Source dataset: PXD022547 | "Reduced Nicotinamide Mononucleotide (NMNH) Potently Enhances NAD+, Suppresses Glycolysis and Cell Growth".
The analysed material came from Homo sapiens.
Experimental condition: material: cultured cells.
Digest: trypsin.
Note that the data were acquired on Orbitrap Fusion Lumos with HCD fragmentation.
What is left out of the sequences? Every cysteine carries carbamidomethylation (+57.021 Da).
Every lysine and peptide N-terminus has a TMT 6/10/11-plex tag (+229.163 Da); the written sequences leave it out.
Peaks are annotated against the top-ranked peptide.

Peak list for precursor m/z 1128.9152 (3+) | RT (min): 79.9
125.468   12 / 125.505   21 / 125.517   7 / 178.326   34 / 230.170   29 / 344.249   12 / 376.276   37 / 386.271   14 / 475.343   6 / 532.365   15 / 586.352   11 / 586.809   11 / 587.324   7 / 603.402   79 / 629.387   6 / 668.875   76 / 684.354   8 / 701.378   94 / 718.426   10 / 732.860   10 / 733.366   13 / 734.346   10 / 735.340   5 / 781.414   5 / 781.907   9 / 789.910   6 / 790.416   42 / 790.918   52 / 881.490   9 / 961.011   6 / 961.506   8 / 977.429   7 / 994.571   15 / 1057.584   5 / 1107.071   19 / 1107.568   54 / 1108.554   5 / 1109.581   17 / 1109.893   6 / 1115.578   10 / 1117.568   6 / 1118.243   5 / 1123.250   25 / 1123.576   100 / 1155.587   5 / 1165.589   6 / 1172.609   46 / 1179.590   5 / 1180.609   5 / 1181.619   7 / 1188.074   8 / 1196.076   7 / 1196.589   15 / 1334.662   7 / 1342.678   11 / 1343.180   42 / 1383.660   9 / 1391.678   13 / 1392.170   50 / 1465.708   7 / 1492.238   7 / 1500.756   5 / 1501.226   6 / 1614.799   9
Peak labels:
230.17	intact tag
376.28	y1
386.27	b1
475.34	y2
532.37	y3
586.35	b3
586.81	b9++
603.40	y4
668.88	y10++
684.35	b4-NH3
701.38	b4
718.43	y5
732.86	b11++
733.37	b11++ 13C
781.41	y12-H2O++
781.91	y12-NH3++
790.42	y12++
790.92	y12++ 13C
881.49	y6
961.01	y15++
961.51	y15++ 13C
994.57	y7
1057.58	b8
1107.07	y17++
1123.25	precursor-NH3+++
1155.59	b9-NH3
1172.61	b9
1196.08	b19++
1342.68	y22++
1391.68	b22++
Assignment: RAEDGSVIDYELIDQDARDLYDAGVK
Estimated probability: 0.99
Chemical formula: C141[13C]8H236N36[15N]2O51
Calculated mass: 3383.7251 Da
Precursor mass error: -0.4 ppm
Bonds covered: 15 of 25
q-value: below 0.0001
Protein match: Annexin A2 (ANXA2, P07355)
Species: Homo sapiens
Measured neutral mass: 3383.724 Da
Residues whose order the peaks leave open: A2-E3, G5-I8, Y10-E11, L12-D14, Q15-D16, A17-D19